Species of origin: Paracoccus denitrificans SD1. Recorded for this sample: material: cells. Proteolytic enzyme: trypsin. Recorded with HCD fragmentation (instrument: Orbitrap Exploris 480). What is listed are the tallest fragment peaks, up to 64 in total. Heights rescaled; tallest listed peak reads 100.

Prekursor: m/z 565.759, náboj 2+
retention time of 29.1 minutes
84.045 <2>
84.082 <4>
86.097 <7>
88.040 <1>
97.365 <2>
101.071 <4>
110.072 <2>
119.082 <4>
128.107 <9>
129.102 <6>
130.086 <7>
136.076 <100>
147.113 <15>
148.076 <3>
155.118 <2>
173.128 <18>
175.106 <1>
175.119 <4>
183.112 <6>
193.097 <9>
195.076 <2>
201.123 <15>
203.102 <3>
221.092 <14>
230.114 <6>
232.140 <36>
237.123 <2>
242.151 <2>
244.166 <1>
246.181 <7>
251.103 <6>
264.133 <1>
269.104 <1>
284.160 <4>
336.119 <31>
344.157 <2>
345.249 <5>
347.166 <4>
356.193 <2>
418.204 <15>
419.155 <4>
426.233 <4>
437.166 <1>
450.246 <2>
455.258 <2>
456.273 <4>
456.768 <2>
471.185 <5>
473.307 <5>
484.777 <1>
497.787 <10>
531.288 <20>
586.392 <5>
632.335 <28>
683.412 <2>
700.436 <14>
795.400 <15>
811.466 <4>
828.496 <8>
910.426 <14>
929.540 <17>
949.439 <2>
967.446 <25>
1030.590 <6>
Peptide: YGDYTLADGR
Conf.: 0.99
Modifications: none; Intensity explained: 58%; Source protein: Outer membrane porin (Pden_2763, A1B5Q3); Residues: 308-317
Annotated peaks:
84.045 <2> [none]
84.082 <4> [none]
86.097 <7> [imm L/I]
88.040 <1> [imm D]
97.365 <2> [none]
101.071 <4> [none]
110.072 <2> [none]
119.082 <4> [none]
128.107 <9> [none]
129.102 <6> [none]
130.086 <7> [none]
136.076 <100> [imm Y]
147.113 <15> [none]
148.076 <3> [none]
155.118 <2> [none]
173.128 <18> [none]
175.106 <1> [none]
175.119 <4> [y1]
183.112 <6> [none]
193.097 <9> [a2]
195.076 <2> [none]
201.123 <15> [none]
203.102 <3> [none]
221.092 <14> [b2]
230.114 <6> [none]
232.140 <36> [y2]
237.123 <2> [none]
242.151 <2> [none]
244.166 <1> [none]
246.181 <7> [none]
251.103 <6> [none]
264.133 <1> [none]
269.104 <1> [none]
284.160 <4> [none]
336.119 <31> [b3]
344.157 <2> [none]
345.249 <5> [none]
347.166 <4> [y3]
356.193 <2> [none]
418.204 <15> [y4]
419.155 <4> [none]
426.233 <4> [none]
437.166 <1> [int(GDYT)]
450.246 <2> [none]
455.258 <2> [none]
456.273 <4> [none]
456.768 <2> [none]
471.185 <5> [none]
473.307 <5> [none]
484.777 <1> [none]
497.787 <10> [none]
531.288 <20> [y5]
586.392 <5> [none]
632.335 <28> [y6]
683.412 <2> [none]
700.436 <14> [none]
795.400 <15> [y7]
811.466 <4> [none]
828.496 <8> [none]
910.426 <14> [y8]
929.540 <17> [none]
949.439 <2> [y9-H2O]
967.446 <25> [y9]
1030.590 <6> [none]